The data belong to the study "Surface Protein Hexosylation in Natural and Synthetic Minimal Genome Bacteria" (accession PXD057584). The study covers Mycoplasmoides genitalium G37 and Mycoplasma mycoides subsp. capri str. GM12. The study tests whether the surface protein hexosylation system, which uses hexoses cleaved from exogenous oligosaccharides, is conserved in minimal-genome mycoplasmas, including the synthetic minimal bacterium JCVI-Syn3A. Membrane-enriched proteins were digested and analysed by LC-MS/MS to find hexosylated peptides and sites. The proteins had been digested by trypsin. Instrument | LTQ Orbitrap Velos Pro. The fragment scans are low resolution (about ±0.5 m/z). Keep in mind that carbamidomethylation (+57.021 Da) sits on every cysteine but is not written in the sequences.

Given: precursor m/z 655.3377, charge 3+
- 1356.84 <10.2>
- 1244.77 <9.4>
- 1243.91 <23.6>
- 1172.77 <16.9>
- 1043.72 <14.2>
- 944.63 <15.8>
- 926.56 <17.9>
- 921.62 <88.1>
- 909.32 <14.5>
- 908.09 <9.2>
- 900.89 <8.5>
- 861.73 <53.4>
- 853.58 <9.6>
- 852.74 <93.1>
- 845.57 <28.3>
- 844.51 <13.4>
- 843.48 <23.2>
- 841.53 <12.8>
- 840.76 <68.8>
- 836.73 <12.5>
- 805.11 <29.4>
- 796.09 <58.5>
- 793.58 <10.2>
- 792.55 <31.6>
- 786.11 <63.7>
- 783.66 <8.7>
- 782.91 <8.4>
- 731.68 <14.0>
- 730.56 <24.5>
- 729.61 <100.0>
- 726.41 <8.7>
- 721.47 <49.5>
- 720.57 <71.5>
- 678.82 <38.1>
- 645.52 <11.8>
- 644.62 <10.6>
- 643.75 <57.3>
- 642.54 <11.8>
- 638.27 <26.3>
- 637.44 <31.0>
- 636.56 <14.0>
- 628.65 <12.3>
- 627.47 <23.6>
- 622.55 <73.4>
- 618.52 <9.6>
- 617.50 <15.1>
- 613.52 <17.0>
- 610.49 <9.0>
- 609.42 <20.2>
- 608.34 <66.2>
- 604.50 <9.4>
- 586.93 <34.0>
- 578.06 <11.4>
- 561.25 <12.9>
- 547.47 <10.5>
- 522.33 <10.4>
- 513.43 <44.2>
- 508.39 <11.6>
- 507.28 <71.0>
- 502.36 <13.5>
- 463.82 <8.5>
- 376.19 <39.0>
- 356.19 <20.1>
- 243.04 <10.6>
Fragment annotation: y3 +TQK at 376.19 | y4 +M at 507.28 | y5 +T at 608.34 | y7 +AI at 792.55 | y8 +E at 921.62 | y10++ +TV at 561.25 | y15++ at 805.11 | y16++ +I at 861.73 | b2 +NQ at 243.04 | b3 +I at 356.19 | b6 +GTL at 627.47 | b8 +SE at 843.48 | b9 +T at 944.63 | b10 +V at 1043.72 | b10++ at 522.33 | b11 +E at 1172.77 | b11++ at 586.93 | b12++ +A at 622.55 | b13 +I at 1356.84 | b13++ at 678.82 | b14++ +T at 729.61 | b16++ +MT at 845.57 | b9-H2O at 926.56 | b9-H2O++ at 463.82 | b10-H2O++ at 513.43 | b11-H2O++ at 578.06 | b12-H2O++ at 613.52 | b14-H2O++ at 720.57 | b15-H2O++ at 786.11 | b16-H2O++ at 836.73 | y4 iso1 at 508.39 | b6 iso1 at 628.65 | y7 iso1 at 793.58 | b8 iso1 at 844.51
Candidate: NQIGTLSETVEAITMTQK - 0.99
Molecular formula: C82H142N22O31S | Monoisotopic mass: 1962.9932 Da | Intensity explained: 62% | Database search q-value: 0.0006 | Protein match: Enolase (eno, Q6MTZ2) | Precursor neutral mass: 1962.991 Da | Termini: one end was not made by the enzyme | Stretches of unproven order: N1-Q2, G4-L6, S7-E8, Q17-K18